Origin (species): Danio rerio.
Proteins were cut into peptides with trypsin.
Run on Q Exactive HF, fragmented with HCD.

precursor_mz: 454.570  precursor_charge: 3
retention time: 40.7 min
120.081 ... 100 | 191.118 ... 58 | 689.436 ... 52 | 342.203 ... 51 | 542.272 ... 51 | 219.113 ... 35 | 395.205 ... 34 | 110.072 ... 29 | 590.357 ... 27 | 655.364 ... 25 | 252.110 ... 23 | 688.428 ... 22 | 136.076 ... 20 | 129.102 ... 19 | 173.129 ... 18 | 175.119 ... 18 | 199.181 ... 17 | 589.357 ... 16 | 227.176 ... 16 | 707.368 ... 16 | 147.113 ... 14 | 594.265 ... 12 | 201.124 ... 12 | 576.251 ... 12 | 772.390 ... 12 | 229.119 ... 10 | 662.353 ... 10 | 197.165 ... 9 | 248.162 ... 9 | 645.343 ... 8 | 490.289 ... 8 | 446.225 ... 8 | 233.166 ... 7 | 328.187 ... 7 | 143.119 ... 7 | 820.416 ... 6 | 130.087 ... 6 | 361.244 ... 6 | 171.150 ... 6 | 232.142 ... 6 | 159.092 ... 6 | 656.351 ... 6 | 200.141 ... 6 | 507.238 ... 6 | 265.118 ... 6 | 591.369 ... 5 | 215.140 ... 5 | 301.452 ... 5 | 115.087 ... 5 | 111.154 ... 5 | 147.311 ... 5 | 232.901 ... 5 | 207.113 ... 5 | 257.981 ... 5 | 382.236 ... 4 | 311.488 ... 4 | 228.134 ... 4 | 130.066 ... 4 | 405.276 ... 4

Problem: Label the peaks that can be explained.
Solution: immonium H = 110.072, immonium F = 120.081, immonium Y = 136.076, y_1 = 175.119, y_2 = 232.142, b_2 = 252.110, y_5++ = 328.187, y_3 = 395.205, b_5 = 507.238, y_4 = 542.272, b_6-H2O = 576.251, b_6 = 594.265, y_5 = 655.364, b_8 = 820.416

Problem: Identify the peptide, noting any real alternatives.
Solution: HNPTGSLLFYGR (0.99)

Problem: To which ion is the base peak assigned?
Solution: m/z 120.081 corresponds to immonium F, i.e. the immonium ion of phenylalanine.

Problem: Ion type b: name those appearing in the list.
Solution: b2, b5, b6 and b8.